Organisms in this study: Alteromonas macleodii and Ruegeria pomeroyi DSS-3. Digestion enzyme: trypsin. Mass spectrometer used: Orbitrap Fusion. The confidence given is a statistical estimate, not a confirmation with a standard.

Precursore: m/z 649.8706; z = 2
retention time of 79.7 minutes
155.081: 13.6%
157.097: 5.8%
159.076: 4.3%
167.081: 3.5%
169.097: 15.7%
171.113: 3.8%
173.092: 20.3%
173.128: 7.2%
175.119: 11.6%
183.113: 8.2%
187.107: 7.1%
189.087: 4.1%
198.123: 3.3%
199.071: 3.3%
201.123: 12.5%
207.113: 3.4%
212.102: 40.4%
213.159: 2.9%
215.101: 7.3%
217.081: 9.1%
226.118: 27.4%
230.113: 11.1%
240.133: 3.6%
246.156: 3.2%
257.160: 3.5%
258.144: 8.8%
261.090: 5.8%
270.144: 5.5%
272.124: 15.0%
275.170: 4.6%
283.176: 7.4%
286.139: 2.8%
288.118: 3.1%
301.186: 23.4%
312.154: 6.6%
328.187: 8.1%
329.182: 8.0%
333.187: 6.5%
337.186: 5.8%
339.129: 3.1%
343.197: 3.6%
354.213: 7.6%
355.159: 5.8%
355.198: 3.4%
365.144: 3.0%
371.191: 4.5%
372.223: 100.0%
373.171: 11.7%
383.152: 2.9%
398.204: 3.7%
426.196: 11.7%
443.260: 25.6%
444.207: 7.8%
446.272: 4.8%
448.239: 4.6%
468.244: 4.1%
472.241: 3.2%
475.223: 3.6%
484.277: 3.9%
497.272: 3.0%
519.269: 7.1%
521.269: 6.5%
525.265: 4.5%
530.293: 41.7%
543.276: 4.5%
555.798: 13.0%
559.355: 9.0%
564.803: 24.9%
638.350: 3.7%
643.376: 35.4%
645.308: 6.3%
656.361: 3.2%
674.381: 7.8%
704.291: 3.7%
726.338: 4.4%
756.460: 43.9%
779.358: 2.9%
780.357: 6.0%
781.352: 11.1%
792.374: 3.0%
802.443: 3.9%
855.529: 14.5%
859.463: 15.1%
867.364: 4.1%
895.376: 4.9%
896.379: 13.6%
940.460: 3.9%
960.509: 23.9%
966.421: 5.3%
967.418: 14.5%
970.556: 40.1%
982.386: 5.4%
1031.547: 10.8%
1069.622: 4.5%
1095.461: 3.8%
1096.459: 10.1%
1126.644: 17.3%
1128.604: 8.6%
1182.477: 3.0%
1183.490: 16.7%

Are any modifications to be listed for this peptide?
Nope.

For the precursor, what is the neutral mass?
(m/z − 1.00728) × 2 = 1297.727 Da.

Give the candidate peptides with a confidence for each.
1) ATGVDVLISAPQK [near certain, 99%]

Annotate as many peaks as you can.
b2-H2O at 155.081, int. GV at 157.097, int. TG at 159.076, int. AP at 169.097, b2 at 173.092, int. IS-CO at 173.128, int. IS-H2O at 183.113, int. VD-CO at 187.107, int. PQ-CO at 198.123, int. IS at 201.123, b3-H2O at 212.102, int. VL at 213.159, int. VD at 215.101, int. PQ at 226.118, b3 at 230.113, y2-H2O at 257.160, y2-NH3 at 258.144, int. GVD at 272.124, y2 at 275.170, a4 at 301.186, int. DVL at 328.187, b4 at 329.182, y3-H2O at 354.213, y3-NH3 at 355.198, int. GVDV at 371.191, y3 at 372.223, int. TGVD at 373.171, b5-H2O at 426.196, y4 at 443.260, b5 at 444.207, b6-H2O at 525.265, y5 at 530.293, b6 at 543.276, b7-H2O at 638.350, y6 at 643.376, b7 at 656.361, y7 at 756.460, y8 at 855.529, y9 at 970.556, y10 at 1069.622, y11 at 1126.644